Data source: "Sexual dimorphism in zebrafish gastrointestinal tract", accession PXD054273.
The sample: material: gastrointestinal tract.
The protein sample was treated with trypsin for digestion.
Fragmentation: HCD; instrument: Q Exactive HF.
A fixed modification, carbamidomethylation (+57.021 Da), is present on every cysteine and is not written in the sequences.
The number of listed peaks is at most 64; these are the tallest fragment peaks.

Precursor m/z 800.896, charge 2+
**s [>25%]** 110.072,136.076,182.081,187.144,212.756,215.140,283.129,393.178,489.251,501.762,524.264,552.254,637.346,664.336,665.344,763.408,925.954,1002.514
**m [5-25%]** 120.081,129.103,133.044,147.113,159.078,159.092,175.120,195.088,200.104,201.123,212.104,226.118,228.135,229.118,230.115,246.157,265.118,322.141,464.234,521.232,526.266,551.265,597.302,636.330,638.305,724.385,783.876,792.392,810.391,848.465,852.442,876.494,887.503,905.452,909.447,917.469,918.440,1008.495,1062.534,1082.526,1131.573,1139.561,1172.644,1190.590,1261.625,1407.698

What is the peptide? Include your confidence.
{"VEWHIPQTAQAGTY": 0.90}

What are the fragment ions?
[(110.072, "H immonium"), (136.076, "Y immonium"), (159.092, "W immonium"), (182.081, "y1"), (201.123, "a2"), (212.104, "int AGT-H2O"), (229.118, "b2"), (230.115, "int AGT"), (265.118, "y2-H2O"), (283.129, "y2"), (322.141, "y3-H2O"), (393.178, "y4-H2O"), (521.232, "y5-H2O"), (524.264, "a4"), (552.254, "b4"), (597.302, "int PQTAQA"), (637.346, "a5"), (665.344, "b5"), (918.440, "y9-H2O"), (1062.534, "b9"), (1190.590, "b10"), (1261.625, "b11")]

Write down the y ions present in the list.
y1 and y2.

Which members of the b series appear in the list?
b2, b4, b5, b9, b10 and b11.